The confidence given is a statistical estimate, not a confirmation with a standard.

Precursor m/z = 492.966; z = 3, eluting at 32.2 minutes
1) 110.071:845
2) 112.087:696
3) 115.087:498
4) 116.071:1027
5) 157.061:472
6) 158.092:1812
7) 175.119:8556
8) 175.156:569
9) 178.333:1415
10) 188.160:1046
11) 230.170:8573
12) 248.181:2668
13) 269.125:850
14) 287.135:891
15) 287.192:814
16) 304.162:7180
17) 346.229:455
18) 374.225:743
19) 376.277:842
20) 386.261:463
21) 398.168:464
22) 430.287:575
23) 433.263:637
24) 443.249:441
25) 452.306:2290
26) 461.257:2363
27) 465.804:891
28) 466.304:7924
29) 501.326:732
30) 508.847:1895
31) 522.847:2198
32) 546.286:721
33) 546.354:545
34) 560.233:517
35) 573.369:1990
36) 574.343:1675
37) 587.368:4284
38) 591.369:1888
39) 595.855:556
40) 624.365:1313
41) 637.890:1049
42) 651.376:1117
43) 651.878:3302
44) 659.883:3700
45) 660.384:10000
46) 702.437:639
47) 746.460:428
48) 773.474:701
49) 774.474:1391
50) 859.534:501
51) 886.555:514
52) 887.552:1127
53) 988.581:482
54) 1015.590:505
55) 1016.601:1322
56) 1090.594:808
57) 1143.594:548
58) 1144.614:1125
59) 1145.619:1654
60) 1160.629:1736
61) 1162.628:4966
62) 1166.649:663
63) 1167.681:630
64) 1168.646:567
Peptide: [TMT6plex]-GSSLK[TMT6plex]IEER
Reliability: very strong, 99%
Chemical formula: C58[13C]8H115N15[15N]2O20
Protein match: Caldesmon (CALD1, Q05682)
Protein's organism: Homo sapiens
Stretches of unproven order: none
Annotated peaks: immonium R-NH3 = 112.087, y1-NH3 = 158.092, y1 = 175.119, intact tag = 230.170, y2-NH3 = 287.135, b1 = 287.192, y2 = 304.162, a2 = 346.229, b2 = 374.225, a3 = 433.263, b3-H2O = 443.249, b3 = 461.257, b5++ = 466.304, b6++ = 522.847, y4 = 546.286, b4 = 574.343, b7++ = 587.368, y8++ = 595.855

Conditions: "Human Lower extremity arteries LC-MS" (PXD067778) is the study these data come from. The sample analysed here came from Homo sapiens. Sample details: material: lower extremity artery. Proteins were proteolysed with trypsin. Fragment spectra were generated by HCD and measured on TripleTOF 5600.